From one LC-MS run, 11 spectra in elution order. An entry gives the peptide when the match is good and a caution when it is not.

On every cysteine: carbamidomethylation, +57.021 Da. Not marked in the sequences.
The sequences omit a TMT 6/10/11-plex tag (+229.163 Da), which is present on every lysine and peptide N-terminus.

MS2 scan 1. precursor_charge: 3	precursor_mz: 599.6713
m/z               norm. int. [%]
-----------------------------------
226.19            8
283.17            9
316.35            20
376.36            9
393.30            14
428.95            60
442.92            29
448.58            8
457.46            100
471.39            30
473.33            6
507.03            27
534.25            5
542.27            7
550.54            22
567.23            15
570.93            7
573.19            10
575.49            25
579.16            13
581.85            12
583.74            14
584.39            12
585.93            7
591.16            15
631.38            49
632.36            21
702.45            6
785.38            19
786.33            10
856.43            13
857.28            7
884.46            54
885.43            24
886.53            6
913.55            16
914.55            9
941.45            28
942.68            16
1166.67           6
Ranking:
  AGAGGGGGAVGPQPSAK [99%]
Fragment ions: [(376.36, "y1"), (534.25, "y3"), (631.38, "y4"), (316.35, "y4++"), (856.43, "y6"), (428.95, "y6++"), (913.55, "y7"), (457.46, "y7++"), (507.03, "y8++"), (542.27, "y9++"), (570.93, "y10++"), (785.38, "b9"), (393.30, "b9++"), (884.46, "b10"), (442.92, "b10++"), (941.45, "b11"), (471.39, "b11++"), (1166.67, "b13"), (583.74, "b13++"), (702.45, "b16-H2O++"), (786.33, "b9 iso1"), (857.28, "y6 iso1"), (885.43, "b10 iso1"), (914.55, "y7 iso1")]

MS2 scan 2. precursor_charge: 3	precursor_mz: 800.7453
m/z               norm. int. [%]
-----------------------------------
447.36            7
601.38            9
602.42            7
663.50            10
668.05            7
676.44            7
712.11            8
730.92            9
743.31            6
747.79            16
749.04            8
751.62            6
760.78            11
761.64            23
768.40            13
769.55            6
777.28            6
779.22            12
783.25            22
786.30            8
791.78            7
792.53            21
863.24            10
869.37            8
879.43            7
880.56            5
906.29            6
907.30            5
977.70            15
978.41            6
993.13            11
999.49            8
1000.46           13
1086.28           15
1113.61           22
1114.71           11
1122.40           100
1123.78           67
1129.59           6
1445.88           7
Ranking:
  GEMETEAKGESESEAK with an M+1 precursor [99%]
Fragment ions: [(447.36, "y2"), (663.50, "y4"), (792.53, "y5"), (879.43, "y6"), (712.11, "y9++"), (747.79, "y10++"), (676.44, "b4"), (777.28, "b5"), (906.29, "b6"), (668.05, "b8++"), (760.78, "b10++"), (869.37, "b12++")]

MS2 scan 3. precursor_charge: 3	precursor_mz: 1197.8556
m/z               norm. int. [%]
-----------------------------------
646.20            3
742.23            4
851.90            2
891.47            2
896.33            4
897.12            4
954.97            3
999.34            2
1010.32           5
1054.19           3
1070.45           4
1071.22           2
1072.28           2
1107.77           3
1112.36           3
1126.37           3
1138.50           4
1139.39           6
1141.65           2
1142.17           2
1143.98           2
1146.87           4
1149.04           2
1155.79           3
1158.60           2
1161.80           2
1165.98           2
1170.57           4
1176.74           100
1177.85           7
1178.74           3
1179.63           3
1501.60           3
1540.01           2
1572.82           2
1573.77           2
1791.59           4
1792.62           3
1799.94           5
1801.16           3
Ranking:
  TDEAPQGAAASSSVAGAVGM[+15.9949]TTSGESESDDSEMGR with an M+1 precursor [85%]
  TDEAPQGAAASSSVAGAVGMTTSGESESDDSEM[+15.9949]GR with an M+1 precursor [5%]
Fragment ions, assuming the first: [(1112.36, "y10"), (1791.59, "y17"), (646.20, "b4"), (999.34, "b8"), (1070.45, "b9"), (1141.65, "b10"), (1501.60, "b14"), (1572.82, "b15"), (1799.94, "b18"), (891.47, "b18-H2O++"), (1792.62, "y17 iso1")]

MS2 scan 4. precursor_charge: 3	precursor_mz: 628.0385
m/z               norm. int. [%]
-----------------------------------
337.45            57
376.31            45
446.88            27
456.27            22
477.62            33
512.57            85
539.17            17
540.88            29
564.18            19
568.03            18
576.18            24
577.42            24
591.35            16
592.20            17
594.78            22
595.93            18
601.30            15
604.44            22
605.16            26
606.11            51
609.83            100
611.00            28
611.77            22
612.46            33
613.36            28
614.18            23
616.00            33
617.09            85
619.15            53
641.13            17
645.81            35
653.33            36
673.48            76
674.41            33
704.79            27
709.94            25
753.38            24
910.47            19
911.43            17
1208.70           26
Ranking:
  WPQPTALGQPVTK with an M+1 precursor [99%]
Fragment ions: [(376.31, "y1"), (673.48, "y4"), (337.45, "y4++"), (910.47, "b6"), (512.57, "b7++"), (540.88, "b8++"), (1208.70, "b9"), (605.16, "b9++"), (653.33, "b10++"), (753.38, "b12++"), (446.88, "b6-H2O++"), (674.41, "y4 iso1")]

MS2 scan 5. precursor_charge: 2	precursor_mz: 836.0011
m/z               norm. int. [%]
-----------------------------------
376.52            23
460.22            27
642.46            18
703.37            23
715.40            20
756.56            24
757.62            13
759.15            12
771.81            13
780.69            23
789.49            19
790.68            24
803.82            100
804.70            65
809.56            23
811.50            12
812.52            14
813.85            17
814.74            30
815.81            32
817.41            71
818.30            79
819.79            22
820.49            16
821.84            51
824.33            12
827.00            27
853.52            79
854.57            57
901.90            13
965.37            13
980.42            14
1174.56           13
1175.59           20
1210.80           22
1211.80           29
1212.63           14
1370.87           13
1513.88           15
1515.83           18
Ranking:
  TEPLFPPPSVK with an M+1 precursor [50%]
Fragment ions: [(376.52, "y1"), (756.56, "y5"), (853.52, "y6"), (1210.80, "y9"), (460.22, "b2"), (817.41, "b5"), (789.49, "a5"), (642.46, "a4 or y4-NH3"), (757.62, "y5 iso1")]

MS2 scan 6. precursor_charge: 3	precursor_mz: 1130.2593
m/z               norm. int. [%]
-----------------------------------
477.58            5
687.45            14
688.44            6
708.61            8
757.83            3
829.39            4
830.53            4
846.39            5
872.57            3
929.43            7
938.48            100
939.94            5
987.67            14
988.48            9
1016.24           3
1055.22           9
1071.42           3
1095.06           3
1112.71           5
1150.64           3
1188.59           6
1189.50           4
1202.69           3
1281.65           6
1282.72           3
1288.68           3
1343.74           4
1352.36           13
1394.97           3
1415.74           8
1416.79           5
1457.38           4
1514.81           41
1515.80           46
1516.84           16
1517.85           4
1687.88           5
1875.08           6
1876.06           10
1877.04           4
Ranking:
  MGQLGLGNQTDAVPSPAQIMYN[+0.9840]GQPITK [90%]
Fragment ions: [(687.45, "y4"), (872.57, "y6"), (1150.64, "y8"), (1281.65, "y9"), (1394.97, "y10"), (1875.08, "y15"), (938.48, "y15++"), (829.39, "b6"), (1415.74, "b12"), (987.67, "y7 or y16++"), (1514.81, "b13 or y27++"), (1282.72, "y9 iso1"), (1416.79, "b12 iso1")]

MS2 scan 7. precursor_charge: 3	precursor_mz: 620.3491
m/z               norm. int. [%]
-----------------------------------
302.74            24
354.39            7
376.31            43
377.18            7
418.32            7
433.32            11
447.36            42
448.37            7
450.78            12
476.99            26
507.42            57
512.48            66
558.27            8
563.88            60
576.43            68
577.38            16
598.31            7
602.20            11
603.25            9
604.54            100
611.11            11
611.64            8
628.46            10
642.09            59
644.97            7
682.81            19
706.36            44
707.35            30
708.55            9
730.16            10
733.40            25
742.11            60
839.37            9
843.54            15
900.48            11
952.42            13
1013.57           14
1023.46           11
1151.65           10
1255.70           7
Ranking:
  DNN[+0.9840]GVIGLLEPMK [80%]
  DN[+0.9840]NGVIGLLEPMK [15%]
Fragment ions, assuming the first: [(376.31, "y1"), (604.54, "y3"), (302.74, "y3++"), (733.40, "y4"), (843.54, "b6"), (900.48, "b7"), (450.78, "b7++"), (1013.57, "b8"), (563.88, "b9++"), (1255.70, "b10"), (628.46, "b10++"), (507.42, "y2 or b8++"), (377.18, "y1 iso1")]

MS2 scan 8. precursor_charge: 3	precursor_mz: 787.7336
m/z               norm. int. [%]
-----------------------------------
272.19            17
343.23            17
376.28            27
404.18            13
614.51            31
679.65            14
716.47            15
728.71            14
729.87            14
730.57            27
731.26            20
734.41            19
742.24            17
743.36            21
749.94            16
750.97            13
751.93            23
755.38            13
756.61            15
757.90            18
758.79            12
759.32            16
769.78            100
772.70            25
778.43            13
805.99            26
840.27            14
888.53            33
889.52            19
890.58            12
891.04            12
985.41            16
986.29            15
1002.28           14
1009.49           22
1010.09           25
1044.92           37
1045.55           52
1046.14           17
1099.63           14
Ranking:
  AGQLEAWLEMNPGYEVAPR with an M+1 precursor [85%]
Fragment ions: [(272.19, "y2"), (343.23, "y3"), (734.41, "y6"), (888.53, "y8"), (1002.28, "y17++"), (614.51, "b9++"), (1009.49, "b16++"), (1044.92, "b17++"), (716.47, "y6-H2O"), (985.41, "b7 or y9-NH3"), (889.52, "y8 iso1")]

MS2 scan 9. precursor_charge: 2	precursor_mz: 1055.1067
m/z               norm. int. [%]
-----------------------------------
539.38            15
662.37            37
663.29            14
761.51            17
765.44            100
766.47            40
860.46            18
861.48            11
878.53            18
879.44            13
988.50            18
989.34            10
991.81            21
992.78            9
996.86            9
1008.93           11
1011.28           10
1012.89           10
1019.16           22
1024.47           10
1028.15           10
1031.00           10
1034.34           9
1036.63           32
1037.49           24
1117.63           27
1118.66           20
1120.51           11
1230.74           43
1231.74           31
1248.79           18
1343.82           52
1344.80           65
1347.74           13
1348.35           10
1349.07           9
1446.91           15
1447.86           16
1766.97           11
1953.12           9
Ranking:
  LFGDVVQELLPEYK with an M+1 precursor [99%]
Fragment ions: [(539.38, "y2"), (765.44, "y4"), (878.53, "y5"), (991.81, "y6"), (1248.79, "y8"), (1347.74, "y9"), (1446.91, "y10"), (662.37, "b4"), (761.51, "b5"), (860.46, "b6"), (988.50, "b7"), (1117.63, "b8"), (1230.74, "b9"), (1343.82, "b10"), (663.29, "b4 iso1"), (766.47, "y4 iso1"), (879.44, "y5 iso1"), (989.34, "b7 iso1"), (992.78, "y6 iso1"), (1118.66, "b8 iso1"), (1231.74, "b9 iso1"), (1447.86, "y10 iso1")]

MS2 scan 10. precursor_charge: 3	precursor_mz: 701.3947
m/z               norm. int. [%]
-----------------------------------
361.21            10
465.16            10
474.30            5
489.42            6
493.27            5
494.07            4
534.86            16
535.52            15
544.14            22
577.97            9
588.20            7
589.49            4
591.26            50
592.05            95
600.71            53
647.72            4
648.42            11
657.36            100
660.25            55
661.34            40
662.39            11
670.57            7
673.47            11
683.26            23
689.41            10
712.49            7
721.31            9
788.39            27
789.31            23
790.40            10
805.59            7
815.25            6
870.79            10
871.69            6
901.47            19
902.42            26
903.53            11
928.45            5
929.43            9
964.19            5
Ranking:
  ETELLLGTLLQPAMWR with an M+2 precursor [85%]
Fragment ions: [(361.21, "y2"), (660.25, "y5"), (788.39, "y6"), (901.47, "y7"), (589.49, "b3"), (928.45, "b6"), (544.14, "b8++"), (600.71, "b9++"), (657.36, "b10++"), (721.31, "b11++"), (870.79, "b14++"), (474.30, "y3-H2O"), (577.97, "y10-H2O++"), (534.86, "b8-H2O++"), (591.26, "b9-H2O++")]

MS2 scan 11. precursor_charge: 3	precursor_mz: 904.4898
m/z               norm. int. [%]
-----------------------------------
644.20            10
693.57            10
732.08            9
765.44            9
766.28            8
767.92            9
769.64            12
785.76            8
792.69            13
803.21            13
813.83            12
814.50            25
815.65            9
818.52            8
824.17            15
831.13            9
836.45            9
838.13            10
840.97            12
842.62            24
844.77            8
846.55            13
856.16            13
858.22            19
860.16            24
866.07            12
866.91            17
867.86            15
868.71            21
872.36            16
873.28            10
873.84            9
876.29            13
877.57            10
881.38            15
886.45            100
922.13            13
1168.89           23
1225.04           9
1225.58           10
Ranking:
  GVFVVGAVEQAVTSAAETYQVLSR with an M+1 precursor [60%]
  EVADVLFDGYNVHYGARSIK [5%]
Fragment ions, assuming the first: [(765.44, "y6"), (693.57, "b12++"), (1168.89, "b21++")]

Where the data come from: Organism: Mus musculus. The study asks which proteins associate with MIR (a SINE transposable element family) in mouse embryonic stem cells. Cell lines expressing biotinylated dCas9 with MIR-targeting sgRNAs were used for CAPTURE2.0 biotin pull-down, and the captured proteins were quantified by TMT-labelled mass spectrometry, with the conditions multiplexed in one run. The sample: strain: embryonic stem cells; material: cells; extract: CAPTURE2.0 biotin pull-down (biotinylated dCas9 with MIR-targeting sgRNAs). Protease for the digest: trypsin. MS instrument: Orbitrap Eclipse | fragmentation: CID. The fragment scans are low resolution (about ±0.5 m/z).